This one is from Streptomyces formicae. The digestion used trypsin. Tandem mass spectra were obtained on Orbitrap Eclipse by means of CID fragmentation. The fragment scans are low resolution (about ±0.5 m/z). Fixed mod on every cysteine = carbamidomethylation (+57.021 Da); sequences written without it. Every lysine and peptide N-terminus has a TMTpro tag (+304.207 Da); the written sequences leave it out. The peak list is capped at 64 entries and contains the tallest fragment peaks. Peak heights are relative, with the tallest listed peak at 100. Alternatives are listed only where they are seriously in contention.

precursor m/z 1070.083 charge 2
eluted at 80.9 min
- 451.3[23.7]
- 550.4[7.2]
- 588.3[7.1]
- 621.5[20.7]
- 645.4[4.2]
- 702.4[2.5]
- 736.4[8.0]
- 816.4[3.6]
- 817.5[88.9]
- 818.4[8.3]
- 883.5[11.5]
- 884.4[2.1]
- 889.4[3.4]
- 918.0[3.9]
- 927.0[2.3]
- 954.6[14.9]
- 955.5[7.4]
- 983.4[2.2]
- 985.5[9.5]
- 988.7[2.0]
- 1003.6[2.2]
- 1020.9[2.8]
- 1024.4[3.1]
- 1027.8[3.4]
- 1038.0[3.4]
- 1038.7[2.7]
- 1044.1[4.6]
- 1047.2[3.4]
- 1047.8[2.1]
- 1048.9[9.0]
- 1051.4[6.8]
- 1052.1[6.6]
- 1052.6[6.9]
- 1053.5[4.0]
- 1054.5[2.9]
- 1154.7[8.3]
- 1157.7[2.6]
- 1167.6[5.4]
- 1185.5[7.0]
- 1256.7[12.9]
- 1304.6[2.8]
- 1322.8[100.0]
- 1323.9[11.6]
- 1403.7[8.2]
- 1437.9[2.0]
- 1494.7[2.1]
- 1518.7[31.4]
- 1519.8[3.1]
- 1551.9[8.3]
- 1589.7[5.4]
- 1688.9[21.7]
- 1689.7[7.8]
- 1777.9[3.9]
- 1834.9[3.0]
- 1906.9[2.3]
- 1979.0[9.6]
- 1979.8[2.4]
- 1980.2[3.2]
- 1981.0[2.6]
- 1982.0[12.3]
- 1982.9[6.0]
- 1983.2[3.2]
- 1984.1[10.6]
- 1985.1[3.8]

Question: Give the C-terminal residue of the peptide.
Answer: The residue is lysine (K).

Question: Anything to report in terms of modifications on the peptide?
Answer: No, there is none to report.

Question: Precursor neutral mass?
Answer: Neutral mass = 2 × (m/z − 1.00728) = 2138.151 Da.

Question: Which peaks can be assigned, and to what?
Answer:
451.3,y1
550.4,y2
588.3,b3
621.5,y3
645.4,b4
702.4,b5
736.4,y4
817.5,b6
818.4,b6+i
883.5,y5
884.4,y5+i
889.4,y15(2+)
954.6,y6
955.5,y6+i
985.5,b8
1154.7,y8
1167.6,b10-H2O
1185.5,b10
1256.7,b11
1322.8,y10
1323.9,y10+i
1403.7,b12
1437.9,y11
1494.7,y12
1518.7,b13
1519.8,b13+i
1551.9,y13
1589.7,b14
1688.9,b15
1689.7,b15+i
1777.9,y15

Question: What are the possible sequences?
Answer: GPEGGDPASIAFDAVK
Match probability: 99%